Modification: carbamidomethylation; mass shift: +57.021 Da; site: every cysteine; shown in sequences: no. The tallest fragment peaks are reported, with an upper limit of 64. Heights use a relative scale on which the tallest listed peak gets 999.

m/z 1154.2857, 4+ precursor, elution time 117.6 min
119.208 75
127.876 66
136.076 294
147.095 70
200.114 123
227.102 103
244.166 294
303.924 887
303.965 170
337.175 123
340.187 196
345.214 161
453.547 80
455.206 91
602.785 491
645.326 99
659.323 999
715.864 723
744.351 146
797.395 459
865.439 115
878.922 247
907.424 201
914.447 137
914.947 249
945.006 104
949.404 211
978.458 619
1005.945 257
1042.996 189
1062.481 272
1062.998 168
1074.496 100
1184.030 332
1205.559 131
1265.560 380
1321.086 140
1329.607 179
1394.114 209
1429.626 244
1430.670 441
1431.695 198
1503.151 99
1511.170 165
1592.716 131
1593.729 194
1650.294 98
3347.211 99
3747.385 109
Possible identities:
1. [+43.0058]-RHPYFYAPELLYYAEQYNEILTQCCAEADKESCLTPK - moderate, 65%
Neutral mass: 4613.114 Da
Interpreted peaks: y2 244.166, y3 345.214, y16(2+) 949.404, y17(2+) 1005.945, y18(2+) 1062.481, y20(2+) 1184.030, y21(2+) 1265.560, y22(2+) 1329.607, y23(2+) 1394.114, y24(2+) 1429.626, y25(2+) 1511.170, y26(2+) 1592.716, b1 200.114, b2 337.175, b5 744.351, b6 907.424, b7 978.458, b9(2+) 602.785, b10(2+) 659.323, b11(2+) 715.864, b12(2+) 797.395, b13(2+) 878.922, b14(2+) 914.447, b16(2+) 1042.996, y22-NH3(2+) 1321.086, internal PE 227.102, internal PEL 340.187, immonium Y 136.076, b14(2+) 13C 914.947

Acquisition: The sample was sourced from Mus musculus. Proteolysis was carried out with trypsin. Spectra from Q Exactive HF-X, fragmentation method HCD.